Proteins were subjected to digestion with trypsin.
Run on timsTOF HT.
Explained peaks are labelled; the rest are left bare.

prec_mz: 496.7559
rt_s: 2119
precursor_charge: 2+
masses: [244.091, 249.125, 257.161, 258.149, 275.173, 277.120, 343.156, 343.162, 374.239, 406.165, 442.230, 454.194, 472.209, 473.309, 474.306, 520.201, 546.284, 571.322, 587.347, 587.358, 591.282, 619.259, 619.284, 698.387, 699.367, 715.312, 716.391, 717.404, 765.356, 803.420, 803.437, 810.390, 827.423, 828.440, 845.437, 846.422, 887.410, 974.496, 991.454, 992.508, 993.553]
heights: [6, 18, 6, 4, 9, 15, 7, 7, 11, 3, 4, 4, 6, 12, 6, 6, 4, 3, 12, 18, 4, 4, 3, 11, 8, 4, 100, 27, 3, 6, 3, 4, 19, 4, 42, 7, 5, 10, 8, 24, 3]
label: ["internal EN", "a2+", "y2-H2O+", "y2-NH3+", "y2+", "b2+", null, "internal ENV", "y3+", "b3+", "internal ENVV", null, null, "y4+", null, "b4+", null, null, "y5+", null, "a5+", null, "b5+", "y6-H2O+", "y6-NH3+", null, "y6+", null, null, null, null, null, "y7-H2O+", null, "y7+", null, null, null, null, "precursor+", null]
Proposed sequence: FEENVVQK (99%)
Modifications: none
Monoisotopic mass: 991.4975 Da
Mass error: -0.2 ppm
Backbone bonds with an ion: 6 of 7
Observed mass: 991.497 Da
Order not fixed by the main ion series: Q7-K8